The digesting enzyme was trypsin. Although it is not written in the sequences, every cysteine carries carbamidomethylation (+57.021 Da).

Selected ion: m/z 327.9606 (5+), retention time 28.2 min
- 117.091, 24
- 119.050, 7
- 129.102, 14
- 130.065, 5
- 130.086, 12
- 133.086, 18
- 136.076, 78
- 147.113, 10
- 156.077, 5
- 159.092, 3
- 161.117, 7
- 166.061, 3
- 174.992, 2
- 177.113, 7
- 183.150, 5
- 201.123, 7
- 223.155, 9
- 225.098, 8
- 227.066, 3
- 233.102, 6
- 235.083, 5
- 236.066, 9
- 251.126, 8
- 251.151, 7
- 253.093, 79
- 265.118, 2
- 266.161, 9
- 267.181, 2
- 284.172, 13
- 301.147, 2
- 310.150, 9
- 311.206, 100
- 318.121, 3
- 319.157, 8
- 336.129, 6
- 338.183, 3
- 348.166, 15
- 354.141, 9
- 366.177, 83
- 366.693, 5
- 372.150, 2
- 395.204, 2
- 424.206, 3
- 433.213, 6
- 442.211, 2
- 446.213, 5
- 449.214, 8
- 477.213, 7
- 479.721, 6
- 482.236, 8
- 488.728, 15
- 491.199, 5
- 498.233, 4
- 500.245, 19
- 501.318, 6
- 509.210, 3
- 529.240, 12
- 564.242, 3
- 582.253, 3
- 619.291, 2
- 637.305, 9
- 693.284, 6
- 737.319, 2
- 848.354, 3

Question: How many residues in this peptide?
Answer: The peptide is 13 residues long.

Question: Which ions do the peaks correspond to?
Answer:
- 147.113: y(1) +K
- 284.172: y(2) +H
- 500.245: y(4) +SE
- 637.305: y(5) +H
- 319.157: y(5)^2
- 433.213: y(7)^2 +DL
- 424.206: y(10)^3 +LYE
- 366.177: b(3) +IDH
- 129.102: y(1)-H2O
- 130.086: y(1)-NH3
- 266.161: y(2)-H2O
- 395.204: y(3)-H2O
- 482.236: y(4)-H2O
- 619.291: y(5)-H2O
- 310.150: y(5)-H2O^2
- 366.693: y(6)-H2O^2
- 488.728: y(8)-H2O^2
- 348.166: b(3)-H2O
- 201.123: a(2)
- 338.183: a(3)
- 223.155: HL-CO internal
- 225.098: HS internal
- 251.151: HL internal
- 253.093: DH internal
- 336.129: HSE-H2O internal
- 354.141: HSE internal
- 491.199: HSEH internal
- 529.240: DHLY internal
- 136.076: immonium Y

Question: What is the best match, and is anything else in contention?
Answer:
1. IDHLYEDLHSEHK, probability 99%

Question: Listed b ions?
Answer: b3.

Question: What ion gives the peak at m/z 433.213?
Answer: Ion: y(7)^2. m/z: 433.213. Corresponds to the last 7 residues (DLHSEHK), charge 2+.